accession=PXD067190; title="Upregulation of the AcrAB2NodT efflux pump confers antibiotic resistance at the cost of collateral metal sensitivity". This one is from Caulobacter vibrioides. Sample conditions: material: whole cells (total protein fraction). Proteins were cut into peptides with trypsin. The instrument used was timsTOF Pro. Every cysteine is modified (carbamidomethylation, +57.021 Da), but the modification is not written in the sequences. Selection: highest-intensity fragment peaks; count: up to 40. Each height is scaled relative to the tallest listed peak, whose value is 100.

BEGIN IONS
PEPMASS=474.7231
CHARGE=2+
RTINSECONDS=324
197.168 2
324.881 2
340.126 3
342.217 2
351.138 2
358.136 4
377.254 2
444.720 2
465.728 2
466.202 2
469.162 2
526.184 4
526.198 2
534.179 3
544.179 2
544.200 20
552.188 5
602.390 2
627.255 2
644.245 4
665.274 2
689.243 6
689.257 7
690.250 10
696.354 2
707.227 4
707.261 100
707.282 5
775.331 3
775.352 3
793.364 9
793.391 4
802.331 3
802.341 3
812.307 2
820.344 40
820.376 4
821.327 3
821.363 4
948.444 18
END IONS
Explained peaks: 358.14 = y3+ +SDH, 544.20 = y5+ +GE, 707.26 = y6+ +Y, 820.34 = y7+ +I, 793.36 = b7+, 340.13 = y3-H2O+, 469.16 = y4-H2O+, 526.18 = y5-H2O+, 689.26 = y6-H2O+, 802.34 = y7-H2O+, 775.35 = b7-H2O+, 377.25 = a3+, 466.20 = precursor-NH3++, 948.44 = precursor+
Top candidate: KIYGESDH
Chance of being right: 0.99
Other candidates: -
Monoisotopic mass: 947.4349 Da
Bond coverage: 5 of 7
Cleavage: one end was not made by the enzyme